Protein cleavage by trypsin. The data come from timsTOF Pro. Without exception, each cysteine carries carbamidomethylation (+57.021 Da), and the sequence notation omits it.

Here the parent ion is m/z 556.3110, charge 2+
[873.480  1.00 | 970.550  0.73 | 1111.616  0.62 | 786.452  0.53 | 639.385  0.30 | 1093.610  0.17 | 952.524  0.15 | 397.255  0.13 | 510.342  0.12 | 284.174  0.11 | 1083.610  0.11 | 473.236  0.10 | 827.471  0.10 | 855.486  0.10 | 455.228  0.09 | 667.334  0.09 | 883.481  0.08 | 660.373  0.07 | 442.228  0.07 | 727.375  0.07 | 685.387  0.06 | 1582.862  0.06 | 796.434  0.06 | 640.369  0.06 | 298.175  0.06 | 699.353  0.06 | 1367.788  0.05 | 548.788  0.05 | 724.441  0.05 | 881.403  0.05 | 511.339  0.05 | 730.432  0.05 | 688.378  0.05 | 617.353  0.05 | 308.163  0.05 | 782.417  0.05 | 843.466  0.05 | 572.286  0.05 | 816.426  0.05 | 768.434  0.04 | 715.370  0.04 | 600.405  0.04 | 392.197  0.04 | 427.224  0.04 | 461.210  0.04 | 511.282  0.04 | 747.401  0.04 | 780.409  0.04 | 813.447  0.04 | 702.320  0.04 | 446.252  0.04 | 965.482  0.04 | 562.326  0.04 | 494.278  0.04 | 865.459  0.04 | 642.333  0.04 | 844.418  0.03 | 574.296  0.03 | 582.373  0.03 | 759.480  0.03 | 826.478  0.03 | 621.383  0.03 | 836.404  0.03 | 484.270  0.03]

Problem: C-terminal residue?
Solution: Residue: lysine (K).

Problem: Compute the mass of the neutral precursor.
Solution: In daltons, 1110.607, from (m/z − 1.00728) × 2.

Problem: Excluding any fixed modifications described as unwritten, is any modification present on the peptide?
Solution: Yep: formylation on the N-terminus.

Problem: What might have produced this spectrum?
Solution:
  (+27.99)-LPSFELLHK [90%]

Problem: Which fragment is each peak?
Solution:
- y7, 873.480
- y8, 970.550
- p, 1111.616
- y6, 786.452
- y5, 639.385
- y8-H2O, 952.524
- y3, 397.255
- y4, 510.342
- y2, 284.174
- b4, 473.236
- y7-H2O, 855.486
- b4-H2O, 455.228
- a3, 298.175
- b3-H2O, 308.163
- y6-H2O, 768.434
- b6, 715.370
- y5-H2O, 621.383

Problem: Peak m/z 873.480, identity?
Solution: That peak, m/z 873.480, is y7: the last 7 residues (SFELLHK), charge 1+.

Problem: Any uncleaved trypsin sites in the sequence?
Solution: There are none.

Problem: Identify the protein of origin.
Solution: DNA damage-binding protein 1 (Ddb1, Q3U1J4), residues 571 to 579.

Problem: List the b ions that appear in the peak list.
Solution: b4 and b6.